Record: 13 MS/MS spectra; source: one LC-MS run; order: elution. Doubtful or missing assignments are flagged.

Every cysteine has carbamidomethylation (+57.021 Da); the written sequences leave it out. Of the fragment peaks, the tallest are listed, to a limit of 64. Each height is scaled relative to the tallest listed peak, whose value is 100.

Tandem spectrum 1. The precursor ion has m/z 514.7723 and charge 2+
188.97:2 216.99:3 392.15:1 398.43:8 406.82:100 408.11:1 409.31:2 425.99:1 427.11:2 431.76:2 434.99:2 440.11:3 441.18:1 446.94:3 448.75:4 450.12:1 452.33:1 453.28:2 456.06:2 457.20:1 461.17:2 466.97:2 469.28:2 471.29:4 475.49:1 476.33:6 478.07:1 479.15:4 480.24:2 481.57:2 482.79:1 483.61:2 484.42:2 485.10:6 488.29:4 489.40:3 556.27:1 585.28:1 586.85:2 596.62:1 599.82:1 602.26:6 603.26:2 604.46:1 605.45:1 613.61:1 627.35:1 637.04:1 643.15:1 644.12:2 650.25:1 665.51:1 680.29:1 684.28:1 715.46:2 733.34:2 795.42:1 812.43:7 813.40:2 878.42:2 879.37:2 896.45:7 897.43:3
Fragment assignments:
- y4, 488.29
- y5, 602.26
- y6, 715.46
- y7, 812.43
- y7^2, 406.82
- b2, 216.99
- y4-NH3, 471.29
- y7-NH3^2, 398.43
- y5 isotope, 603.26
- y7 isotope, 813.40
First choice: DTPLNKNLN
Est. probability: 0.99
Theoretical neutral mass: 1027.5298 Da
Backbone bonds with an ion: 4 of 8
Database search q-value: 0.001

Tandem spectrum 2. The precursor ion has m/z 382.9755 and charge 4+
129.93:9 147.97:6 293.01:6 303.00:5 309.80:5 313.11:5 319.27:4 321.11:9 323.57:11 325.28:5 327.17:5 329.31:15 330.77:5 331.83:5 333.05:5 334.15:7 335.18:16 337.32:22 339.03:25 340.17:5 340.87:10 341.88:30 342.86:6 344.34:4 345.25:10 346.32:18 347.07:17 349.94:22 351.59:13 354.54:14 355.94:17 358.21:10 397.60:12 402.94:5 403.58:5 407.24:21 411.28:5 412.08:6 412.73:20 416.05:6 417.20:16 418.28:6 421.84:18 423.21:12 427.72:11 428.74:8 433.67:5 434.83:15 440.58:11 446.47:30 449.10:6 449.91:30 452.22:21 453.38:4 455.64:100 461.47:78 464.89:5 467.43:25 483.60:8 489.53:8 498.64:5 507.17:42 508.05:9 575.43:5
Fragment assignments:
- y1, 147.97
- b5^2, 335.18
- b7^2, 455.64
- b11^3, 461.47
First choice: DLRKRLQKLETE
Est. probability: 0.90
Theoretical neutral mass: 1527.8733 Da
Backbone bonds with an ion: 3 of 11
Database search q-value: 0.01

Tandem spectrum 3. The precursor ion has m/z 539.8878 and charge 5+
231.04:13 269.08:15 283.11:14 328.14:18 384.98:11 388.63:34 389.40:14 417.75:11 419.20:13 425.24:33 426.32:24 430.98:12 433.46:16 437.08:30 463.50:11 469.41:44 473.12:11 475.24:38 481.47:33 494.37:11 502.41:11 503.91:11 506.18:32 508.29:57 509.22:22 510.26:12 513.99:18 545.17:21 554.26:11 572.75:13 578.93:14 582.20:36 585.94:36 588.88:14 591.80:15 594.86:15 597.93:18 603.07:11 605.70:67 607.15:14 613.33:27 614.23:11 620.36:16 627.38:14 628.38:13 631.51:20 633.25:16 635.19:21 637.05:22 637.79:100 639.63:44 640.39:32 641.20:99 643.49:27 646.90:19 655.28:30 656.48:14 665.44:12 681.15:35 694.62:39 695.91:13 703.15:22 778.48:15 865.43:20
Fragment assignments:
- y2, 269.08
- y5, 613.33
- y11^2, 637.79
- y11^3, 425.24
- y12^2, 694.62
- y13^3, 506.18
- y17^3, 681.15
- b4, 508.29
- b5, 655.28
- b5^2, 328.14
- b6^2, 384.98
- b11^3, 475.24
- b4 isotope, 509.22
- y5 isotope, 614.23
- b5 isotope, 656.48
First choice: DRVHFIFKHKNPLTGEYSEKHL
Est. probability: 0.99
Theoretical neutral mass: 2694.4031 Da
Backbone bonds with an ion: 8 of 21
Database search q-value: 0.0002

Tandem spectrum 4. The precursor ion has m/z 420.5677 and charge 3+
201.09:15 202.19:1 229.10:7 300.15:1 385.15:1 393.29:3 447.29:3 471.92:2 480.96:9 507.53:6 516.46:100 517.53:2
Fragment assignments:
- y4, 447.29
- y8^2, 480.96
- y9^2, 516.46
- b2, 229.10
- y9-H2O^2, 507.53
- a2, 201.09
First choice: DIALRMLTNRG
Est. probability: 0.90
Theoretical neutral mass: 1258.6816 Da
Backbone bonds with an ion: 3 of 10
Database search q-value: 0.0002

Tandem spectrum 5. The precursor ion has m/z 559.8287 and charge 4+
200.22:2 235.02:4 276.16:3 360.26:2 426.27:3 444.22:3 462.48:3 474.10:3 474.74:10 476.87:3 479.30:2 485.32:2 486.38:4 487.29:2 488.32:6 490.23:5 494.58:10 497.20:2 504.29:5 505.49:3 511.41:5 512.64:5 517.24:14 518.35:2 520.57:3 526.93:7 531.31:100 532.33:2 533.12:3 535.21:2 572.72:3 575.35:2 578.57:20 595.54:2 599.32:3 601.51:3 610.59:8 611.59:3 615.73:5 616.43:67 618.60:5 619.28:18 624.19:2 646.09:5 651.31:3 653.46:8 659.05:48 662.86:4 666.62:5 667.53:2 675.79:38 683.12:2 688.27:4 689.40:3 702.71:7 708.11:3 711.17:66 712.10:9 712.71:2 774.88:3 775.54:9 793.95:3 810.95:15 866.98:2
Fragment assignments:
- y3, 360.26
- y4, 488.32
- y5, 651.31
- y11^2, 619.28
- y12^2, 675.79
- y13^2, 711.17
- y13^3, 474.74
- y14^3, 517.24
- y15^2, 810.95
- y16^3, 578.57
- y17^3, 616.43
- y18^3, 659.05
- b4, 504.29
- b6, 688.27
First choice: DFKLIAKALGRLGTTYQKRG
Est. probability: 0.99
Theoretical neutral mass: 2235.2852 Da
Backbone bonds with an ion: 11 of 19
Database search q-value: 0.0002

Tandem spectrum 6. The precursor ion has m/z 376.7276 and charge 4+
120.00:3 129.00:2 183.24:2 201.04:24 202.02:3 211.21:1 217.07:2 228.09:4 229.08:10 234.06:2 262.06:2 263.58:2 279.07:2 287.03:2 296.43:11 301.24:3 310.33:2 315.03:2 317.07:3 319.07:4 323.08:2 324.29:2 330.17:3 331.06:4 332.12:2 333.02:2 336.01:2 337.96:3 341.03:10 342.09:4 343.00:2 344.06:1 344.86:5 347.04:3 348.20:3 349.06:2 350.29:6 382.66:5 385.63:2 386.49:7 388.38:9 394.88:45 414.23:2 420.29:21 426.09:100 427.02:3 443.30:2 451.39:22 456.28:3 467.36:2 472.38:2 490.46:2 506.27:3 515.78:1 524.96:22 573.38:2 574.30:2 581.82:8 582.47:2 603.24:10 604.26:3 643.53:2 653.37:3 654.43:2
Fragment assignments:
- y7^2, 394.88
- y9^2, 524.96
- y10^2, 581.82
- y10^3, 388.38
- y11^3, 426.09
- b2, 229.08
- b4, 456.28
- a2, 201.04
- y8^2 or b8^2, 451.39
- b5 or y5, 603.24
- F immonium, 120.00
First choice: DLINFLNAKLSKK
Est. probability: 0.99
Theoretical neutral mass: 1502.8821 Da
Backbone bonds with an ion: 4 of 12
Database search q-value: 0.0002

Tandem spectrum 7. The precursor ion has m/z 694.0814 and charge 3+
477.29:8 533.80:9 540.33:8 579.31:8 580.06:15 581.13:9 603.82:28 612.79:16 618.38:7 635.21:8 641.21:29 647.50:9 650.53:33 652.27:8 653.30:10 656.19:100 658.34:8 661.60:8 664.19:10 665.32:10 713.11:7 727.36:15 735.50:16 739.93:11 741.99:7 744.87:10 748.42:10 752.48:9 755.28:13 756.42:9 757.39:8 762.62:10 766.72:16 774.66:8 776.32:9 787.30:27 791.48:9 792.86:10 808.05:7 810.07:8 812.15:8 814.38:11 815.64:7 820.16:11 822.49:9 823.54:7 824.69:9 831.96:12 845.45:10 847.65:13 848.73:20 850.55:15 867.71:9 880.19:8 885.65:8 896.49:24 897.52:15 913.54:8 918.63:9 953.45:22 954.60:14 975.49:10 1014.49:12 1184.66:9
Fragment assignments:
- y8, 896.49
- y9, 953.45
- y9^2, 477.29
- y10^2, 533.80
- y15^2, 762.62
- y19^3, 656.19
- b7, 727.36
- b8, 814.38
- b9, 913.54
- b10, 1014.49
- b12, 1184.66
- b13^2, 641.21
- b16^2, 812.15
- b18^2, 918.63
- b19^2, 975.49
- b19^3, 650.53
- y8 isotope, 897.52
- y9 isotope, 954.60
First choice: DTLARAVSVTLGPKGRNVLI
Est. probability: 0.99
Theoretical neutral mass: 2079.2164 Da
Backbone bonds with an ion: 12 of 19
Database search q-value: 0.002

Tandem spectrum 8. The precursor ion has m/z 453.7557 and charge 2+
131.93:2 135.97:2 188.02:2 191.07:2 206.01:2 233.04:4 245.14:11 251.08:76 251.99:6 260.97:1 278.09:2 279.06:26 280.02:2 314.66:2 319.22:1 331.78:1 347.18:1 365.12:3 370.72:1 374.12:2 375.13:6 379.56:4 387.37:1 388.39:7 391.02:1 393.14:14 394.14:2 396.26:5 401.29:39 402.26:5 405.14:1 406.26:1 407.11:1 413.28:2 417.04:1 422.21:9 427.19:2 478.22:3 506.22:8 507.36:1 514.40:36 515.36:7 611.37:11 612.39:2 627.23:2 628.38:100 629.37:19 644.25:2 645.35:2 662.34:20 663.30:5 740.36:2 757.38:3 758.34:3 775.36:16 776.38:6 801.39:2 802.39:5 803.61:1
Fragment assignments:
- y2, 245.14
- y3, 401.29
- y4, 514.40
- y5, 628.38
- y6^2, 396.26
- b2, 279.06
- b3, 393.14
- b4, 506.22
- b5, 662.34
- b6, 775.36
- y5-NH3, 611.37
- b3-H2O, 375.13
- b5-H2O, 644.25
- b5-NH3, 645.35
- b6-H2O, 757.38
- a2, 251.08
- a3, 365.12
- a4, 478.22
- Y immonium, 135.97
- b3 isotope, 394.14
- y3 isotope, 402.26
- b4 isotope, 507.36
- y4 isotope, 515.36
- y5-NH3 isotope, 612.39
- y5 isotope, 629.37
- b5 isotope, 663.30
- b6 isotope, 776.38
First choice: DYNLRLL
Est. probability: 0.99
Theoretical neutral mass: 905.4971 Da
Backbone bonds with an ion: 6 of 6
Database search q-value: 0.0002

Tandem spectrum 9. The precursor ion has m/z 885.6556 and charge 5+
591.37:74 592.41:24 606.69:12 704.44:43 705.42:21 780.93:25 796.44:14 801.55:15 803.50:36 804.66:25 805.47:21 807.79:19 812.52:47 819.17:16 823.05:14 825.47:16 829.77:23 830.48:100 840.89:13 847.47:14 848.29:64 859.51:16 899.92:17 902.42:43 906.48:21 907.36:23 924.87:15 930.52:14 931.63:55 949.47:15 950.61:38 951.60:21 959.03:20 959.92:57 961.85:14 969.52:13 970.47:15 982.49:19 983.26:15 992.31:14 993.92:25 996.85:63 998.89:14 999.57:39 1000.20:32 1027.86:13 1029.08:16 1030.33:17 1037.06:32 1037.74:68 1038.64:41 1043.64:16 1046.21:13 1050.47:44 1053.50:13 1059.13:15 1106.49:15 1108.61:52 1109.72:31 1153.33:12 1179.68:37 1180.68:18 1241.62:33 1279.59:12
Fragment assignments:
- y5, 591.37
- y6, 704.44
- y7, 803.50
- y8, 950.61
- y9, 1037.74
- y10, 1108.61
- y11, 1179.68
- y18^2, 1043.64
- y25^3, 996.85
- b16^2, 969.52
- b25^3, 1037.06
- y5 isotope, 592.41
- y6 isotope, 705.42
- y8 isotope, 951.60
- y9 isotope, 1038.64
- y10 isotope, 1109.72
- y11 isotope, 1180.68
First choice: DLSKPLRKWSPEEENKLCKYYNSEIHAASFVLPTFAR
Est. probability: 0.90
Theoretical neutral mass: 4423.2423 Da
Backbone bonds with an ion: 11 of 36
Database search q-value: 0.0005

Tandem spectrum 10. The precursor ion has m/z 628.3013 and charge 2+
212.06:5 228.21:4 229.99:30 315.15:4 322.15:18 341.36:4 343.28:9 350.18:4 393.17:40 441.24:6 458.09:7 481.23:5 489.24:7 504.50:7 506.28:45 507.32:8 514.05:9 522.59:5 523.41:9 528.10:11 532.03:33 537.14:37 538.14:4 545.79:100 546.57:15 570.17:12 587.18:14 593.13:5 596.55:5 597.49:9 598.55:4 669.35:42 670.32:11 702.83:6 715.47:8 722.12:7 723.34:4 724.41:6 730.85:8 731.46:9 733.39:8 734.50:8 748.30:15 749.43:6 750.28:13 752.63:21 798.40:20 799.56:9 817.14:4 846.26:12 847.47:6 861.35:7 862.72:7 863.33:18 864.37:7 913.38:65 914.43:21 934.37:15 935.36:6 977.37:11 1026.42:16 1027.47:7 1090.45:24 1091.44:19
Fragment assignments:
- y2, 322.15
- y3, 393.17
- y4, 506.28
- y5, 669.35
- y6, 798.40
- y7, 913.38
- y8, 1026.42
- b2, 229.99
- b4, 458.09
- b5, 587.18
- b6, 750.28
- b7, 863.33
- b8, 934.37
- b9, 1090.45
- b9^2, 545.79
- y4-NH3, 489.24
- b2-H2O, 212.06
- b4-NH3, 441.24
- b5-NH3, 570.17
- b7-NH3, 846.26
- a3, 315.15
- y4 isotope, 507.32
- y5 isotope, 670.32
- y6 isotope, 799.56
- b7 isotope, 864.37
- y7 isotope, 914.43
- b8 isotope, 935.36
- y8 isotope, 1027.47
- b9 isotope, 1091.44
First choice: DNIDEYLARF
Est. probability: 0.99
Theoretical neutral mass: 1254.5881 Da
Backbone bonds with an ion: 8 of 9
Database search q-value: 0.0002

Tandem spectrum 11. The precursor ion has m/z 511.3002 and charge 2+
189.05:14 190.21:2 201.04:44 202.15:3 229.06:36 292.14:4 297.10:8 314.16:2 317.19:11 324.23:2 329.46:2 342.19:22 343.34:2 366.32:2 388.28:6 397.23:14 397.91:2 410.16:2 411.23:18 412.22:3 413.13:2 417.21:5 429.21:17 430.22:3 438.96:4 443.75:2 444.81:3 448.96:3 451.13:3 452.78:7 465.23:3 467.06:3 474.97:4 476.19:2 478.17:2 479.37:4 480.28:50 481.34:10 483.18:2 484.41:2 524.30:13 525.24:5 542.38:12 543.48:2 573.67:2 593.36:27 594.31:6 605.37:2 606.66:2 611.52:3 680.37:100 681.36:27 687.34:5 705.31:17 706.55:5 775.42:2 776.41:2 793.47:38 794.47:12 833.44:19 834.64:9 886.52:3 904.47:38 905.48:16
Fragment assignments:
- y2, 189.05
- y3, 317.19
- y4, 480.28
- y5, 593.36
- y5^2, 297.10
- y6, 680.37
- y7, 793.47
- y7^2, 397.23
- b2, 229.06
- b3, 342.19
- b4, 429.21
- b5, 542.38
- b6, 705.31
- b7, 833.44
- b8, 904.47
- y7-H2O, 775.42
- b4-H2O, 411.23
- b5-H2O, 524.30
- b6-H2O, 687.34
- b8-H2O, 886.52
- a2, 201.04
- a3, 314.16
- b4-H2O isotope, 412.22
- b4 isotope, 430.22
- y4 isotope, 481.34
- b5-H2O isotope, 525.24
- b5 isotope, 543.48
- y5 isotope, 594.31
- y6 isotope, 681.36
- y7 isotope, 794.47
- b8 isotope, 905.48
First choice: DLLSLYKAV
Est. probability: 0.99
Theoretical neutral mass: 1020.5855 Da
Backbone bonds with an ion: 7 of 8
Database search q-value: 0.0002

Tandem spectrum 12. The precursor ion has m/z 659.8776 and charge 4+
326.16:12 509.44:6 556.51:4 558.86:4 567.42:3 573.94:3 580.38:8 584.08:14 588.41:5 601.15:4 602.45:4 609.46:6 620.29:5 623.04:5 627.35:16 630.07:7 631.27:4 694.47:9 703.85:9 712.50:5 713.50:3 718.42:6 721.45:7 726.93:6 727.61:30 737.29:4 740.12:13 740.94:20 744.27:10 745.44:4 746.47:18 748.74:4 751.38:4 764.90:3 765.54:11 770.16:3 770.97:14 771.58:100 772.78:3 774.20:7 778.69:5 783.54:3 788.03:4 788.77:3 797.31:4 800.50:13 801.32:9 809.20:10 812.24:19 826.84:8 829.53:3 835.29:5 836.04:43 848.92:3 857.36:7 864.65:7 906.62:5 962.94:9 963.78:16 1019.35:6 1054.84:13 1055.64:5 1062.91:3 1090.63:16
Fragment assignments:
- y8, 712.50
- y22^3, 771.58
- y23^3, 809.20
- b3, 326.16
- b17^2, 962.94
- y8-H2O, 694.47
- y13-H2O^2, 627.35
- b10^2 or y7, 584.08
First choice: DPIPNIRFNVAKAFEVLKPVLAAGG
Est. probability: 0.90
Theoretical neutral mass: 2635.4850 Da
Backbone bonds with an ion: 3 of 24
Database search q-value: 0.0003

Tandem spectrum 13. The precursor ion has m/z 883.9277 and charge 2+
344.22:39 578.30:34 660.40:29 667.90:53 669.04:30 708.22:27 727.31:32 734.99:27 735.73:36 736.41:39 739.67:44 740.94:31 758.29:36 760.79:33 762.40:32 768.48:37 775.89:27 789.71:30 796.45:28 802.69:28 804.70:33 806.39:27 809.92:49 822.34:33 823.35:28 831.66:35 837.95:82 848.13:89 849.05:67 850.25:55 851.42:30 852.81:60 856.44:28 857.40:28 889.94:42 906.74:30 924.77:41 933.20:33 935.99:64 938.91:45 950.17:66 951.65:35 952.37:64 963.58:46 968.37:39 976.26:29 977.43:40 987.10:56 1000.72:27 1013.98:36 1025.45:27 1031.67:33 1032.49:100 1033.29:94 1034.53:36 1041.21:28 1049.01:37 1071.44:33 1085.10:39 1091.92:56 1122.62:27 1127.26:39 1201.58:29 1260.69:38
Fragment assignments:
- y10, 1032.49
- y12, 1260.69
- b3, 344.22
First choice: DEVYVEDPLGNLIGFS
Est. probability: 0.50

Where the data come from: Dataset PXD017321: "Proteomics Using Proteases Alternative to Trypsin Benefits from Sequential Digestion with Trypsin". Sample: Schizosaccharomyces pombe OY26. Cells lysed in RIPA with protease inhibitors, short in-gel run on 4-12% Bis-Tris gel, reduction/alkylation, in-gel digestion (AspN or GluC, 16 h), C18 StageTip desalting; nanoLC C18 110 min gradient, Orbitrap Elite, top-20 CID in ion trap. Sample conditions: strain: oy26; material: whole cell lysate; extract: in-gel digest with AspN. Proteins were subjected to digestion with Asp-N. MS/MS on LTQ Orbitrap Elite, fragmentation by CID. MS2 resolution: low (0.5 m/z tolerance).